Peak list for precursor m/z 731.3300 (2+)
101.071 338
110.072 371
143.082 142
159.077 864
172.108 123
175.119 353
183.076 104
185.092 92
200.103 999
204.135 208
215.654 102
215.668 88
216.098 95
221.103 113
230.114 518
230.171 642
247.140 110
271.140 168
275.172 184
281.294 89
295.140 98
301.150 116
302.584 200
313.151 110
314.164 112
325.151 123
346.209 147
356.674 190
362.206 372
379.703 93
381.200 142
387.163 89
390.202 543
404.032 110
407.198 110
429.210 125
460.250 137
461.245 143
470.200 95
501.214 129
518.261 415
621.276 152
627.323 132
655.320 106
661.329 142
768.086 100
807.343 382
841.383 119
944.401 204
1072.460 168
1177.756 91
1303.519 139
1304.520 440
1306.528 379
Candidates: {"[TMT6plex]-C[Carbamidomethyl]QHGEC[Carbamidomethyl]ANTR": "99%"}
Formula: C53[13C]4H93N20[15N]O20S2 | Calculated mass: 1460.6452 Da | Matched intensity: 39% | Bond coverage: 7 of 9 | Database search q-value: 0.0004 | Protein's organism: Mus musculus
Explained peaks:
  175.119 y1
  461.245 y4
  621.276 y5
  807.343 y7
  944.401 y8
  390.202 b1
  518.261 b2
  655.320 b3
  841.383 b5
  501.214 b6++
  1072.460 b7
  362.206 a1
  627.323 a3
  101.071 imm(Q)
  110.072 imm(H)
  230.171 tag ion

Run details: The sample material stems from Mus musculus. Gastrocnemius or tibialis anterior lysed in SDC, trypsin digested, TMT 10-plex labeled, high-pH fractionated into 12 fractions; nanoLC (EASY-nLC 1000, C18, 90 min gradient) on Q Exactive HF, HCD. Recorded for this sample: material: skeletal muscle. Protein cleavage by trypsin. Recorded on Q Exactive HF.